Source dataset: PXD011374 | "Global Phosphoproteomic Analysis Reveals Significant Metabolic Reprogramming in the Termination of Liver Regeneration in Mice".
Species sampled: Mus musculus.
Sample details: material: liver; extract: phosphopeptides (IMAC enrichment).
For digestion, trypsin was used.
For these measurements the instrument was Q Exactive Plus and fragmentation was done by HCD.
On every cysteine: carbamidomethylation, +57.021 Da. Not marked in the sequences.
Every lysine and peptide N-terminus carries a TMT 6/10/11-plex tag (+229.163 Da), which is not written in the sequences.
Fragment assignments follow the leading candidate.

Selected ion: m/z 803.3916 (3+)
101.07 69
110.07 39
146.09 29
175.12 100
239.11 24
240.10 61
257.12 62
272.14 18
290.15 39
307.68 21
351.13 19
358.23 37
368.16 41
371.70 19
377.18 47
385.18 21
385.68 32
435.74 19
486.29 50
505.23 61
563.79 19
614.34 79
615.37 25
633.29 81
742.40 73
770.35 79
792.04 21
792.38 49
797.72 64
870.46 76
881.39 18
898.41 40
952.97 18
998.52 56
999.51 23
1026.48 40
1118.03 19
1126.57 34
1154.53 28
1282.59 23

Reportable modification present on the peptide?
Yes, the following: deamidation on N16.

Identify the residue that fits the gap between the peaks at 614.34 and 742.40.
The spacing of 128.06 matches glutamine (Q), whose residue mass is 128.06.

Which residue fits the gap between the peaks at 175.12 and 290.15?
Gap: 115.03 | Match: asparagine (N) with deamidation | Residue mass: 115.03

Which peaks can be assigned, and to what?
y1 +R 175.12
y2 +N[+0.9840] 290.15
y3 +S 377.18
y4 +Q 505.23
y5 +Q 633.29
y6 +H 770.35
y6 2+ 385.68
y7 +Q 898.41
y8 +Q 1026.48
y9 +Q 1154.53
y10 +Q 1282.59
b1 +Q 358.23
b2 +Q 486.29
b3 +Q 614.34
b4 +Q 742.40
b5 +Q 870.46
b6 +Q 998.52
b7 +Q 1126.57
y2-H2O 272.14
y7-NH3 881.39
precursor-NH3 3+ 797.72
QQ internal 257.12
QQQ internal 385.18
imm(Q) 101.07
imm(H) 110.07

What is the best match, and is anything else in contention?
QQQQQQQQQQQHQQSN[+0.9840]R
Confidence in the match: probable

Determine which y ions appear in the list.
y1, y2, y3, y4, y5, y6, y7, y8, y9 and y10.